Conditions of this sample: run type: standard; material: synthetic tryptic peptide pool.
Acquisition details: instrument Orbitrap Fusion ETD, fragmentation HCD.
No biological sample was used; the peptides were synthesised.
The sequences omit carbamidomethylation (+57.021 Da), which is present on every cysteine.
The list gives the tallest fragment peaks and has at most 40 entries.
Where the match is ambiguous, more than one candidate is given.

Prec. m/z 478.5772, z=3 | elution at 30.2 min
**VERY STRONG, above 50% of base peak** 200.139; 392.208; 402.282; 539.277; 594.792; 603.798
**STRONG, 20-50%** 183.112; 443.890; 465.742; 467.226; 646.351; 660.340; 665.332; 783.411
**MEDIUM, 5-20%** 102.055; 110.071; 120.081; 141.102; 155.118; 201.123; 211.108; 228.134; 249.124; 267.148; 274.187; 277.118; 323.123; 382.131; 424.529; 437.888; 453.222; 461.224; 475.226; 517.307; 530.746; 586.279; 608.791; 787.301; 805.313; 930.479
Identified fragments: 402.282 [y3] | 517.307 [y4] | 646.351 [y5] | 783.411 [y6] | 392.208 [y6²⁺] | 930.479 [y7] | 465.742 [y7²⁺] | 539.277 [y8²⁺] | 603.798 [y9²⁺] | 660.340 [y10²⁺] | 228.134 [b2] | 594.792 [y9-H2O²⁺] | 211.108 [b2-NH3] | 200.139 [a2] | 249.124 [internal EF-CO] | 277.118 [internal EF] | 382.131 [internal HED] | 102.055 [imm(E)] | 110.071 [imm(H)] | 120.081 [imm(F)]
Ranking:
  NLEFFHEDVRK	very high, 99%
PTMs: none
Molecular formula: C65H96N18O19
Calculated monoisotopic mass: 1432.7099 Da
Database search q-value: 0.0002
Measured neutral mass: 1432.710 Da
Residues whose order the peaks leave open: V9-K11